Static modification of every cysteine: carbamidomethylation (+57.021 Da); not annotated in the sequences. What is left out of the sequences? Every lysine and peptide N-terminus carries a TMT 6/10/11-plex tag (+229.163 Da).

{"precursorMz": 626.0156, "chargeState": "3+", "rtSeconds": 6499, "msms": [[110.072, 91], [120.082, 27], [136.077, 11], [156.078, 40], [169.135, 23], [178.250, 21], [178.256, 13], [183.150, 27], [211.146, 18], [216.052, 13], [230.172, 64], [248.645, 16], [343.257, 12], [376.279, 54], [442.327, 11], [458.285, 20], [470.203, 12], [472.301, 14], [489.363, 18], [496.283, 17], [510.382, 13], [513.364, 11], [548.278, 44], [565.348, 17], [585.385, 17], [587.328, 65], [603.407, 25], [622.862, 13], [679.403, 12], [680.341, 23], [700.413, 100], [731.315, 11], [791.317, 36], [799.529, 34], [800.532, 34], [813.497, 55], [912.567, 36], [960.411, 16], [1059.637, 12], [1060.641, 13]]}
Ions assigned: 156.078 (y(1) +H) | 470.203 (y(4) +GQE) | 680.341 (y(6) +PL) | 343.257 (b(1) +L) | 458.285 (b(2) +D) | 587.328 (b(3) +E) | 700.413 (b(4) +I) | 813.497 (b(5) +I) | 912.567 (b(6) +V) | 1059.637 (b(7) +F) | 183.150 (internal PL-CO) | 211.146 (internal PL) | 110.072 (H immonium) | 120.082 (F immonium) | 230.172 (cleaved tag) | 1060.641 (b(7) isotope)
Proposed peptide: LDEIIVFHPLGQEH
Confidence in the match: secure
Monoisotopic mass: 1875.0093 Da
Explained intensity: 55%
Backbone bonds with an ion: 10 of 13
Measured neutral mass: 1875.025 Da
Termini: one end was not made by the enzyme

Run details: Taxonomy: Desulfitobacterium hafniense DCB-2. Enzyme used for proteolysis: trypsin. Note that the data were acquired on Orbitrap Fusion Lumos with HCD fragmentation.